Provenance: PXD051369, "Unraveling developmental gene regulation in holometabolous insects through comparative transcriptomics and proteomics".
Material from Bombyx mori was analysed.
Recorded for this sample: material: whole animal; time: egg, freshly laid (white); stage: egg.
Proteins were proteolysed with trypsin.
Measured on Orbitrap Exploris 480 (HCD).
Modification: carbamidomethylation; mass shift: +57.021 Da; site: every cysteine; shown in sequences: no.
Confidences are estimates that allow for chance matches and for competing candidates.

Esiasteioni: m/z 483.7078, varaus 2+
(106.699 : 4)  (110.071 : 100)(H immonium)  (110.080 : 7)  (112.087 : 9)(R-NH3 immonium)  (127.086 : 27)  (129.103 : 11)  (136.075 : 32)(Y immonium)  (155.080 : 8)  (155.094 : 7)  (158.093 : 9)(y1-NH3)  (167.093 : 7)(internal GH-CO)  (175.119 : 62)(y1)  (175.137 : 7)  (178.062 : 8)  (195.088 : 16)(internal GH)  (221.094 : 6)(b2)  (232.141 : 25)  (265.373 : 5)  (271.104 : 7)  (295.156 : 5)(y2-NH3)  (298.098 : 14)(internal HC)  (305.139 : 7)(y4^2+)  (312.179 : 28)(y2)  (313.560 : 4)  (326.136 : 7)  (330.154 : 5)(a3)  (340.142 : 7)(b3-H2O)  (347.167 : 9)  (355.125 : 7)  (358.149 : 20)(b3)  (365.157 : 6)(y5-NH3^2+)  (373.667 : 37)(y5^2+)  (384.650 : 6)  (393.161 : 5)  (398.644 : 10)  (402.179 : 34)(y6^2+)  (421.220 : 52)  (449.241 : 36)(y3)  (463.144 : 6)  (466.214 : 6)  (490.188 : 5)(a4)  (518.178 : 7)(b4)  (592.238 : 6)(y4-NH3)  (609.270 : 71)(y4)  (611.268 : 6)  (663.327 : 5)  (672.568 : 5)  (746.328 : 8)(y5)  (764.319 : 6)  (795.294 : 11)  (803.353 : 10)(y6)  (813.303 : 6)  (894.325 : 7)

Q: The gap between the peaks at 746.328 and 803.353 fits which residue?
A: With a residue mass of 57.021, glycine (G) matches the gap of 57.025.

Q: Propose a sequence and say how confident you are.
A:
  YGHCHHR | 0.99

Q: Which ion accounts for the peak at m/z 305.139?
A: The identity of the m/z 305.139 peak is y4^2+: the last 4 residues (CHHR), charge 2+.

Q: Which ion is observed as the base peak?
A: Identity of m/z 110.071: H immonium - the immonium ion of histidine.